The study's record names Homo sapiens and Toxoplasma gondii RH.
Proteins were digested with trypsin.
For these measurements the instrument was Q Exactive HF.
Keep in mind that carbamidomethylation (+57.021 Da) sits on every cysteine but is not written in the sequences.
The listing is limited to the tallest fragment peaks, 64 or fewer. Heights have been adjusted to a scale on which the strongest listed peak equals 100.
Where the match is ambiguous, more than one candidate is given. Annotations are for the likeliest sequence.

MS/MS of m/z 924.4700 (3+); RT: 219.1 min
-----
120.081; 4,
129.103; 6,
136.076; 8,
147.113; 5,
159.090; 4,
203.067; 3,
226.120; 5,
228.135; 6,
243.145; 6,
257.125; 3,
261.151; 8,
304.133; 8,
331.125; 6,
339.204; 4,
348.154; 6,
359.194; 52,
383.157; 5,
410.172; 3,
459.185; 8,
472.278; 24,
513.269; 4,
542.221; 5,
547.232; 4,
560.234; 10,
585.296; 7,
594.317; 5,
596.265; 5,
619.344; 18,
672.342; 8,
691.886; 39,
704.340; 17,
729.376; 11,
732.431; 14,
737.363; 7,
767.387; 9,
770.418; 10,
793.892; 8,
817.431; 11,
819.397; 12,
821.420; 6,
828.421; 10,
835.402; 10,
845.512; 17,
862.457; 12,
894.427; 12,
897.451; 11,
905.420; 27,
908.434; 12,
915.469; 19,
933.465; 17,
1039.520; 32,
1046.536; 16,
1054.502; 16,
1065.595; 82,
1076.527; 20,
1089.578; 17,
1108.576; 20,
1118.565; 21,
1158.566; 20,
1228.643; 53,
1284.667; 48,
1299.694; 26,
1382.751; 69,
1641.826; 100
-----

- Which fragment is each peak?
  y1 = 147.11, y3 = 359.19, y4 = 472.28, y5 = 619.34, y6 = 732.43, y7 = 845.51, y9 = 1065.60, y10 = 1228.64, y11 = 1299.69, y13 2+ = 729.38, y15 = 1641.83, y15 2+ = 821.42, b2 = 203.07, b3 = 331.13, b4 = 459.19, b5 = 560.23, y1-H2O = 129.10, b5-H2O = 542.22, IN internal = 228.14, NK internal = 243.15, QQ internal = 257.13, Imm-F = 120.08, Imm-Y = 136.08

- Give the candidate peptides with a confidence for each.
  SDQQTSQINKPSASAYGYLLFLPDK
Probability correct: 99%
Runners-up: none found

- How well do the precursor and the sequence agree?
  Error +2.5 ppm vs. calculated m/z 924.4677.

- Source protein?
  Immune mapped protein 1 (BN1205_014410, A0A0F7UTR7, Toxoplasma gondii), residues 165 to 189.

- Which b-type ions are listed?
  b2, b3, b4 and b5.